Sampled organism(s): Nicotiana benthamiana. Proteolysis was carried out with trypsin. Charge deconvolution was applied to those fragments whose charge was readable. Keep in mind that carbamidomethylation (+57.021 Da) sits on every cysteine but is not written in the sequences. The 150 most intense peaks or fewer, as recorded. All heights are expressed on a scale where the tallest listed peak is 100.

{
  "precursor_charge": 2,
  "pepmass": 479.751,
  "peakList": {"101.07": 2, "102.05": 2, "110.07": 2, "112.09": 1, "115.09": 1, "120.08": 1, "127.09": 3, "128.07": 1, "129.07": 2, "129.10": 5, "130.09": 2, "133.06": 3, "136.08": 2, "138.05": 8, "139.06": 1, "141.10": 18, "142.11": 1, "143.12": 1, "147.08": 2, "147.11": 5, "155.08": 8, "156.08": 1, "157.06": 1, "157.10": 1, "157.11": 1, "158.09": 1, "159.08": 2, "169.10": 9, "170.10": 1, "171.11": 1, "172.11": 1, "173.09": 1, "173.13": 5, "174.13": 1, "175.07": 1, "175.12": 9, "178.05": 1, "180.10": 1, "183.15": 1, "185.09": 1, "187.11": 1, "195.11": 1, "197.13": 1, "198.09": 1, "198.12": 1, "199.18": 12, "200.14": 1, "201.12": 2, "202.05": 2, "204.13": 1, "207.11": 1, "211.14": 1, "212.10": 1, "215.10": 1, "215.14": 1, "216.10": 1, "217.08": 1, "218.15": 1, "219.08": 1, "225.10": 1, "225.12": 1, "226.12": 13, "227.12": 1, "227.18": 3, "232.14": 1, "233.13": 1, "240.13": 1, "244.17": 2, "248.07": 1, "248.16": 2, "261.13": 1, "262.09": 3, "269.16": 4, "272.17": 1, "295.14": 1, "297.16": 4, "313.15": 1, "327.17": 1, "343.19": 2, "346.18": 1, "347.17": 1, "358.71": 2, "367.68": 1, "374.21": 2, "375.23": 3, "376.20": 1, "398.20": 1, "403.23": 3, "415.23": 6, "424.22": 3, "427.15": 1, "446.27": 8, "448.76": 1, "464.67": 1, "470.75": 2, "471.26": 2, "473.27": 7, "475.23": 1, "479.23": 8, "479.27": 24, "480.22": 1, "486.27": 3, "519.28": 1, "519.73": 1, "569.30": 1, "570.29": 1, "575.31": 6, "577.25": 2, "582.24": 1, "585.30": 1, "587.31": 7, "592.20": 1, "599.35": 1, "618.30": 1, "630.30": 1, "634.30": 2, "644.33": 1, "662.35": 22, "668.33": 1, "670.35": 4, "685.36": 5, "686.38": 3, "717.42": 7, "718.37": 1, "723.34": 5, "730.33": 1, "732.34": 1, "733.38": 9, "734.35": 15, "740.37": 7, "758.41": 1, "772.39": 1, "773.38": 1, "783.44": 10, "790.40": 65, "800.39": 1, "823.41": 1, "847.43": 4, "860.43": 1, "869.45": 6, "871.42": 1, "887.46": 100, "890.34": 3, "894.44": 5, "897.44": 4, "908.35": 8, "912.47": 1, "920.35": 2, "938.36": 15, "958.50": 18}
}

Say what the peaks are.
175.12 (y(1)), 375.23 (y(3)), 446.27 (y(4)), 575.31 (y(5)), 662.35 (y(6)), 733.38 (y(7)), 790.40 (y(8)), 887.46 (y(9)), 169.10 (b(2)), 226.12 (b(3)), 297.16 (b(4)), 157.11 (y(1)-H2O), 158.09 (y(1)-NH3), 644.33 (y(6)-H2O), 772.39 (y(8)-H2O), 773.38 (y(8)-NH3), 869.45 (y(9)-H2O), 141.10 (a(2)), 198.12 (a(3)), 269.16 (a(4)), 470.75 (precursor-H2O 2+), 101.07 (int(GA-CO)), 127.09 (int(PG-CO)), 129.07 (int(GA)), 155.08 (int(PG)), 159.08 (int(AS)), 173.13 (int(SI-CO)), 198.09 (int(GAS-H2O)), 201.12 (int(SI)), 216.10 (int(GAS)), 217.08 (int(SE)), 313.15 (int(PGAS)), 102.05 (E immonium), 112.09 (R-NH3 immonium), 142.11 (a(2) iso1), 170.10 (b(2) iso1), 174.13 (int(SI-CO) iso1), 227.12 (b(3) iso1)

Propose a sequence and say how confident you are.
1. APGASEASIR - very high, 99%

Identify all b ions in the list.
b2, b3 and b4.

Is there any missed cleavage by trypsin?
No missed sites.

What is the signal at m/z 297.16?
The peak at m/z 297.16 is the ion b(4), which here means the first 4 residues (APGA), charge 1+.

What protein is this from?
Ribonuclease (LOC104247142, A0A1U7YQ94, Nicotiana sylvestris), residues 155 to 164; the same sequence is also encoded elsewhere (other genes: 5).